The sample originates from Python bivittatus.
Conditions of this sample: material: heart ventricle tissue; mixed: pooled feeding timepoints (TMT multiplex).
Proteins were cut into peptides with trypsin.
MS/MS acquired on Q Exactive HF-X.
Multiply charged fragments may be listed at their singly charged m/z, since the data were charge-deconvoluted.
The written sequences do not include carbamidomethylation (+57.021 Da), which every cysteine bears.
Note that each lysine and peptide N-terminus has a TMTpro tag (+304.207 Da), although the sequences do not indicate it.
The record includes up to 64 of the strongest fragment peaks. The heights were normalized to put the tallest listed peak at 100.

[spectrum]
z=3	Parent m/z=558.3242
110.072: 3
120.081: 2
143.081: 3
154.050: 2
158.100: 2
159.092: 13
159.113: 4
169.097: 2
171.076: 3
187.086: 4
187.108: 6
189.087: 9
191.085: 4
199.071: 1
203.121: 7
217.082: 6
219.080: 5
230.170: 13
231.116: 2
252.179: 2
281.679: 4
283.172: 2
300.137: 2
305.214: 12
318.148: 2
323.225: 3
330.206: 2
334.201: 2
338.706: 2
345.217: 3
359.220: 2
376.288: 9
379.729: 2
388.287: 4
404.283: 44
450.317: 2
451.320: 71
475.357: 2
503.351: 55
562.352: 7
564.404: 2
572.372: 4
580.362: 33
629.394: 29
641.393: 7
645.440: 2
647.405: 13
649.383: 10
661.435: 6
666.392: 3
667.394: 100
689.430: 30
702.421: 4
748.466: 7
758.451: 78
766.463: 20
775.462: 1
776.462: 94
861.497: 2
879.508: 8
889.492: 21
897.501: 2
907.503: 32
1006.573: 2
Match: VVWSMVSEK
Conf.: 99%
Modifications: only the fixed ones
Mass error: -0.4 ppm
Bond coverage: 8 of 8
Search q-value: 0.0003
Protein: Titin (TTN, A0A9F5I8Y1)
Fragment assignments:
159.09,imm(W)
159.11,internal VS-CO
169.10,internal VS-H2O
187.11,internal VS
189.09,internal SE-CO
191.09,internal SM-CO
199.07,internal SE-H2O
203.12,internal MV-CO
217.08,internal SE
219.08,internal SM
231.12,internal MV
281.68,y(2)-H2O^2
300.14,internal SMV-H2O
305.21,cleaved tag
318.15,internal SMV
334.20,y(3)^2
376.29,a(1)
404.28,b(1)
451.32,y(1)
475.36,a(2)
503.35,b(2)
562.35,y(2)-H2O
580.36,y(2)
649.38,y(3)-H2O
661.44,a(3)
667.39,y(3)
689.43,b(3)
748.47,a(4)
758.45,b(4)-H2O
766.46,y(4)
776.46,b(4)
879.51,a(5)
889.49,b(5)-H2O
897.50,y(5)
907.50,b(5)
1006.57,b(6)